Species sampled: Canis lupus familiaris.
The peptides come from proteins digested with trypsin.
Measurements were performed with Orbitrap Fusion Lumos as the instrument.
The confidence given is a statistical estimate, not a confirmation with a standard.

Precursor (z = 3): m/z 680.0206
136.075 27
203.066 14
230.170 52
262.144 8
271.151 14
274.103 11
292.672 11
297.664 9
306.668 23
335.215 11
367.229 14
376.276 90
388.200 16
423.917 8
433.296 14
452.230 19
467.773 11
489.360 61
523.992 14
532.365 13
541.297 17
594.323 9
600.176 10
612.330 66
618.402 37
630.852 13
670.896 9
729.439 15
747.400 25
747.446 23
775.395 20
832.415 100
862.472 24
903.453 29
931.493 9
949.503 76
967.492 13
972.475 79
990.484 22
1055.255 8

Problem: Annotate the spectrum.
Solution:
m/z 376.276: y1
m/z 489.360: y2
m/z 618.402: y3
m/z 747.446: y4
m/z 862.472: y5
m/z 949.503: y6
m/z 367.229: b1
m/z 541.297: b3
m/z 271.151: b3++
m/z 612.330: b4
m/z 306.668: b4++
m/z 775.395: b5
m/z 388.200: b5++
m/z 832.415: b6
m/z 903.453: b7
m/z 452.230: b7++
m/z 990.484: b8
m/z 729.439: y4-H2O
m/z 931.493: y6-H2O
m/z 262.144: b3-H2O++
m/z 594.323: b4-H2O
m/z 297.664: b4-H2O++
m/z 972.475: b8-H2O
m/z 747.400: a5
m/z 203.066: internal SD
m/z 136.075: imm Y
m/z 230.170: whole tag

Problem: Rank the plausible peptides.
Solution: [TMT6plex]-HSSAYGASVSDEELK[TMT6plex]
Confidence: near certain, 99%

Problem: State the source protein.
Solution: Coiled-coil-helix-coiled-coil-helix domain containing 3 (A0A8C0QBI7), residues 49 to 63 (other genes whose proteins hold it: 6).